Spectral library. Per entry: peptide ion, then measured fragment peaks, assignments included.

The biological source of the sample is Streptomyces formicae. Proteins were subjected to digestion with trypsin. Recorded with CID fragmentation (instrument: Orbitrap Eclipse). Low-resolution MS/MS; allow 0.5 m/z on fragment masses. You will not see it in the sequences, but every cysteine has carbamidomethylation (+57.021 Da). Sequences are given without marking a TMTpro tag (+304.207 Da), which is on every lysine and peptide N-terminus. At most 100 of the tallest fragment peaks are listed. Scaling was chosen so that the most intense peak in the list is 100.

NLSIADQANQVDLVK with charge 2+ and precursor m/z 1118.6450
1786.9; 100
918.5; 79 b6
1574.8; 74
451.3; 60 y1
919.5; 59 b6 iso1
1319.7; 57
1505.8; 46
663.5; 45 y3
1459.7; 44
1687.8; 37
778.5; 35 y4
1318.7; 34 y9
1360.7; 28
1434.8; 26
1705.9; 26
1573.8; 26 b12
1046.5; 25 b7
1302.7; 24
1047.6; 22
803.5; 22 b5
732.5; 22 b4
1787.9; 21
779.5; 21 y4 iso1
1458.8; 20 b11
619.4; 20 b3
550.4; 20 y2
664.4; 20 y3 iso1
1504.8; 19 y11
1301.7; 19 y9-NH3
1191.7; 18
1785.9; 17 b14
1575.8; 17
877.5; 16 y5
1618.8; 15
733.5; 15
1232.6; 15
452.3; 15 y1 iso1
804.5; 14 b5 iso1
532.3; 14 b2
1190.7; 14 y8
1818.9; 13
1101.5; 13
1359.7; 12 b10
1769.8; 12
1688.8; 11
419.2; 10 b1
1005.6; 10 y6
1231.6; 10 b9
1506.7; 10
1686.9; 10 b13
878.5; 9 y5 iso1
1460.8; 9
620.3; 8 b3 iso1
1006.6; 8 y6 iso1
551.4; 8 y2 iso1
1320.7; 8
1433.6; 8
967.0; 7
714.5; 7 b4-H2O
1768.9; 7 b14-NH3
1102.0; 7
1557.7; 7 b12-NH3 iso1
1556.8; 6 b12-NH3
920.6; 6
1048.6; 6
1704.8; 6 y13
533.3; 6
601.3; 6 b3-H2O
1433.9; 5 y10
1004.5; 5
704.4; 5 a4
1342.7; 5 b10-NH3
715.5; 5
1617.9; 5 y12
1820.0; 4
1300.7; 4 y9-H2O
1416.7; 4 y10-NH3
504.4; 4 a2
1361.6; 4
1435.7; 4
1933.0; 4
1102.5; 4
1303.7; 4
1670.8; 4
901.5; 4 b6-NH3
602.4; 4
1101.0; 3
1074.5; 3
1090.6; 3
681.0; 3
1619.8; 3
1441.7; 3 b11-NH3
1096.0; 3
1442.7; 3 b11-NH3 iso1
1488.7; 3
680.3; 3
988.6; 3 y6-NH3
1707.1; 3
1096.5; 3
1669.7; 3
Est. probability: 99%

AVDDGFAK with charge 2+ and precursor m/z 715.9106
726.5; 100 y4
705.4; 87 b4
1273.7; 72
680.6; 66
1276.7; 66
706.9; 65 parent-H2O++
1270.7; 65
841.5; 55 y5
1275.7; 55
590.3; 48 b3
1274.7; 45
451.3; 41 y1
956.5; 33 y6
1055.4; 31 y7
1269.6; 30
1271.6; 29
522.3; 26 y2
681.1; 24
376.3; 24 b1
475.3; 23 b2
980.5; 23 b7
1272.7; 23
909.5; 19 b6
1201.7; 17
665.4; 17
564.5; 16
902.4; 12
1126.6; 11
706.4; 11 b4 iso1
1001.0; 11
1030.0; 10
707.4; 10
868.1; 10
1277.7; 9
901.7; 9
868.5; 9
842.4; 9 y5 iso1
1202.6; 8
1029.5; 8
765.9; 8
981.4; 8
867.4; 8
695.1; 8
764.5; 8
896.1; 8
803.5; 8
798.2; 8
668.4; 8
964.5; 7
698.0; 7
698.5; 7
1198.6; 7
766.4; 7
736.4; 7
686.4; 7
894.4; 7
663.3; 6
603.4; 6
751.3; 6
885.0; 6
618.2; 6
388.2; 6
1055.7; 6
1002.0; 6
697.4; 6
994.5; 6
348.2; 6 a1
1001.5; 6
957.6; 6 y6 iso1
693.4; 6
692.9; 6
468.2; 6
753.8; 6
305.1; 6
1056.5; 6
895.0; 6
739.4; 5
762.3; 5 b5
230.1; 5
554.8; 5
885.4; 5
858.8; 5
689.7; 5
980.9; 5
591.3; 5 b3 iso1
902.0; 5
970.9; 5
817.5; 5
901.2; 5
1276.1; 5
614.3; 5
700.1; 5
903.6; 5
614.9; 5
653.8; 5
992.9; 5
704.3; 5
979.9; 4
695.8; 4
685.7; 4
Est. probability: 99%

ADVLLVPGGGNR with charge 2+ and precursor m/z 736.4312
915.6; 100 b6
1316.7; 100
557.2; 99 y6
1315.8; 78
981.6; 77 y10
491.2; 57 b2
816.5; 51 b5
703.4; 29 b4
882.5; 25 y9
656.3; 24 y7
1096.6; 24 y11
710.2; 23
590.3; 21 b3
1313.7; 21
769.5; 21 y8
728.0; 20
727.4; 19 parent-H2O++
1314.7; 19
1317.8; 18
1312.7; 17
1311.7; 16
982.5; 16 y10 iso1
1242.7; 16
540.2; 14 y6-NH3
376.2; 11 b1
916.6; 11 b6 iso1
1298.7; 8
558.2; 7 y6 iso1
1167.7; 6
817.4; 5 b5 iso1
523.1; 5
1097.4; 5 y11 iso1
1344.7; 5
1299.6; 5
460.1; 5 y5
719.3; 5
770.4; 4 y8 iso1
497.4; 4
1243.6; 4
678.9; 4
1297.7; 4 b11
684.2; 3
1343.7; 3
639.3; 3 y7-NH3
887.4; 3
742.4; 3
657.4; 3 y7 iso1
492.3; 3
724.4; 3
718.3; 3
705.8; 3
1342.7; 3
702.2; 3
710.6; 3
230.1; 3
708.3; 3
701.3; 3
376.5; 2
491.9; 2
625.5; 2
394.2; 2
1345.6; 2
1296.6; 2
695.1; 2
983.0; 2
882.9; 2
589.3; 2
815.5; 2
706.1; 2
575.1; 2
1096.3; 2
910.4; 2
595.3; 2
704.3; 2 b4 iso1
685.1; 2
400.3; 2
506.4; 2
788.5; 2
614.1; 2
1315.2; 2
522.1; 2
451.6; 2
720.6; 2
1097.8; 2
348.2; 2
1294.6; 2
305.2; 2
728.6; 2
883.4; 1
675.4; 1
1078.6; 1
631.5; 1
1079.6; 1
625.0; 1
989.4; 1
448.7; 1
1317.4; 1
562.3; 1
1098.6; 1
991.6; 1
Est. probability: 99%

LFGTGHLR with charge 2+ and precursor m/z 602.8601
593.8; 100 parent-H2O++
1047.6; 100
1044.6; 95
594.3; 86
1050.6; 62
787.4; 61 y7
567.4; 61
1049.6; 61
585.1; 59
860.4; 48
418.3; 42 b1
576.8; 41
1043.5; 37
596.7; 35
459.3; 32 b6++
572.8; 29
568.1; 28
1030.5; 28 b7
565.6; 25 b2
1048.5; 24
559.3; 23
859.4; 19
587.7; 19
515.8; 19
539.7; 18
580.3; 18
581.5; 18
548.3; 17
917.5; 17 b6
646.3; 17
975.6; 16
580.8; 16
749.9; 14
826.3; 14
550.2; 13
558.1; 13
588.1; 13
345.1; 13
647.2; 13
750.6; 12
640.2; 12 y6
337.2; 11
972.5; 10
451.3; 10
1045.6; 10
1072.5; 10
390.2; 9 a1
823.4; 9
445.2; 9
832.4; 9
305.2; 9
625.8; 8
751.7; 8
622.4; 8 b3
391.1; 8
658.3; 7
751.1; 7
825.2; 7
722.1; 7
1075.6; 7
445.9; 6
1046.5; 6
377.1; 6
488.5; 6
317.1; 6
482.3; 6 y4
827.0; 6
788.4; 6
631.3; 6
346.1; 6
435.1; 6
1019.5; 6
900.5; 6
626.2; 6
659.1; 5
723.3; 5
752.1; 5
791.3; 5
373.2; 5
230.0; 5
744.1; 5
472.6; 5
186.1; 5
424.0; 5
824.2; 5
787.8; 5
816.3; 5
1078.7; 5
730.2; 5
175.1; 5 y1
489.2; 5
704.5; 5
494.0; 4
402.1; 4
780.4; 4 b5
668.4; 4
696.7; 4
715.3; 4
1051.6; 4
943.4; 4
Est. probability: 99%

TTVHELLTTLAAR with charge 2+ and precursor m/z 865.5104
1574.9; 100
1124.7; 71 y10
1573.9; 57
843.5; 45
1569.9; 45
1575.9; 43
856.5; 40 parent-H2O++
1324.8; 36 y12
1572.9; 33
847.5; 27
606.4; 25 b3
858.6; 22 y8
987.6; 21 y9
743.4; 20 b4
632.8; 19
1570.9; 17
1571.8; 17
1500.8; 15
830.4; 15
1223.6; 14 y11
745.4; 14 y7
1098.6; 14 b7
1555.9; 13 b12
985.6; 13 b6
641.9; 13
632.3; 12 y6
1125.7; 12
848.4; 12
549.8; 12
493.3; 11 b6++
507.3; 11 b2
872.4; 11 b5
834.5; 11
698.4; 10
844.5; 10
1425.8; 9
1568.9; 9
588.4; 9 b3-H2O
848.0; 9
578.4; 8 a3
406.2; 8 b1
591.3; 8
744.4; 8 b4 iso1
742.9; 7
1556.9; 7 b12 iso1
812.8; 7
1395.8; 6 b10-H2O
816.5; 6
436.6; 6
778.4; 5
633.3; 5
1484.8; 5 b11
489.3; 5 b2-H2O
825.0; 5
841.4; 5
816.0; 5
1325.6; 5 y12 iso1
817.6; 5
808.2; 5
821.4; 5
715.3; 4 a4
1574.6; 4
1602.9; 4
839.0; 4
813.4; 4
562.4; 4
463.3; 4
750.3; 4
707.3; 4
1576.5; 4
451.3; 4
1557.9; 3
1181.7; 3 b8-H2O
619.8; 3
508.2; 3 b2 iso1
600.2; 3
1601.8; 3
1125.2; 3
1300.7; 3 b9
1224.6; 3 y11 iso1
752.5; 3
531.2; 3
1217.6; 3
1218.9; 3
689.4; 3
1282.7; 3 b9-H2O
1041.4; 3
1199.5; 3 b8
988.0; 3
624.0; 3
623.3; 3
988.6; 3
650.8; 3
718.3; 3
1576.9; 3
514.3; 3 y5-NH3
1552.9; 3
969.5; 3 y9-H2O
1570.4; 2
430.2; 2
Est. probability: 99%

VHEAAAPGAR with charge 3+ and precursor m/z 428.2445
406.8; 100 b5++
371.2; 100
335.7; 94 b3++
337.3; 80
400.2; 78 y4
542.3; 57 y6
613.4; 50 y7
407.4; 42
422.4; 41 parent-H2O+++
442.2; 39 b6++
271.1; 38 b2++
393.3; 37
419.3; 35
416.8; 35
541.3; 33 b2
471.3; 31 y5
371.7; 27 y8++ or b4++
404.2; 25 b1
336.2; 25
392.7; 25
742.4; 19 y8
410.2; 15
401.2; 15 y4 iso1
520.3; 15
305.2; 14
321.7; 14
551.3; 13
323.2; 13
406.3; 13
614.3; 12 y7 iso1
543.3; 12 y6 iso1
564.3; 12
402.1; 11
325.2; 10
519.3; 10 b8++
338.1; 10
442.8; 9
200.6; 8
357.2; 8
413.7; 7
271.7; 7
411.2; 6
533.3; 6
440.2; 6 y9++
562.2; 6
563.3; 5
472.2; 5 y5 iso1
634.3; 5
322.2; 5
392.2; 5
481.8; 5
518.3; 5
257.1; 5
562.8; 5
254.1; 4
175.1; 4 y1
743.4; 4
398.3; 4
335.2; 4
416.1; 4
649.3; 4
336.9; 4
391.8; 4
317.7; 4
563.8; 4
506.7; 4
564.9; 3
288.2; 3
700.2; 3
272.2; 3
555.2; 3
502.3; 2
565.3; 2
554.7; 2
257.6; 2
251.7; 2
521.3; 2
297.2; 2
236.1; 2 y5++
763.3; 2
746.3; 2
700.6; 2
201.0; 2
298.2; 2
699.4; 2
270.7; 2
249.1; 2
274.1; 2
635.2; 2
277.2; 2
226.1; 1
670.4; 1
742.9; 1
260.6; 1
648.2; 1
295.2; 1
617.2; 1
628.2; 1
697.2; 1
Est. probability: 99%